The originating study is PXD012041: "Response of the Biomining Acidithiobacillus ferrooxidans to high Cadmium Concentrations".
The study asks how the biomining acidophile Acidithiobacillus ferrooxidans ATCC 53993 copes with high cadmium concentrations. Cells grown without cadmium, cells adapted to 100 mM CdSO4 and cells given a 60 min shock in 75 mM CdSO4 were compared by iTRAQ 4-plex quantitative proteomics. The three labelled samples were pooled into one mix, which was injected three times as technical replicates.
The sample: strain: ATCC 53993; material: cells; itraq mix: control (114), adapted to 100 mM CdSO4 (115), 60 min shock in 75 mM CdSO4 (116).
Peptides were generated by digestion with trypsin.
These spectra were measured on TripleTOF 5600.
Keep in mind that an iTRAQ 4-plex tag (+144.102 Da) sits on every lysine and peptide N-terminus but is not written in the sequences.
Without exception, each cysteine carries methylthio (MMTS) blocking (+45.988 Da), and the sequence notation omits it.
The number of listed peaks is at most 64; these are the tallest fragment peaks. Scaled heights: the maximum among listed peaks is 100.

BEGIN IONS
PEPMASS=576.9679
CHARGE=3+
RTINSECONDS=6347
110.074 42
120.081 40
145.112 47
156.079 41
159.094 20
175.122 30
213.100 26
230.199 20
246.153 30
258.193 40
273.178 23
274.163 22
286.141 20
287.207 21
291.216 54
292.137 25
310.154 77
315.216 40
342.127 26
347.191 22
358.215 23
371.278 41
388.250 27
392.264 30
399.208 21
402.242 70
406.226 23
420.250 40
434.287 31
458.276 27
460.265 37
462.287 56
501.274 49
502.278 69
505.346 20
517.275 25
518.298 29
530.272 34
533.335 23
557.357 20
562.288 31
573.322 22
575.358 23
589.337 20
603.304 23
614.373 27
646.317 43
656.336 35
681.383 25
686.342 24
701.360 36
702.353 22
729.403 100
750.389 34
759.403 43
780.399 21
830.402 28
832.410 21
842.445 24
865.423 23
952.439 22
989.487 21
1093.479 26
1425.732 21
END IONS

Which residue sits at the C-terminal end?
Arginine, written R.

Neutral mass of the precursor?
With 1.00728 as the proton mass, (m/z − 1.00728) × 3 = 1727.882 Da.

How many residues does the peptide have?
A total of 14 residues.

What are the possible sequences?
GLFITTSDFTQQAR
Match confidence: 99%

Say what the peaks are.
imm(F)	120.081
cleaved tag	145.112
y_1	175.122
y_2	246.153
b_2	315.216
a_3	434.287
b_3	462.287
y_4	502.278
b_4-H2O	557.357
b_4	575.358
y_6	750.389
y_7	865.423
y_8	952.439

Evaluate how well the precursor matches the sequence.
Error in ppm: -8.4 (calculated m/z 576.9728).

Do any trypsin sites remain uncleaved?
No missed cleavages.

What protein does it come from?
Restriction endonuclease (DN052_12140, A0A2W1K0U8), residues 246 to 259.

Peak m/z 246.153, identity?
The m/z 246.153 peak is y_2, meaning the last 2 residues (AR), charge 1+.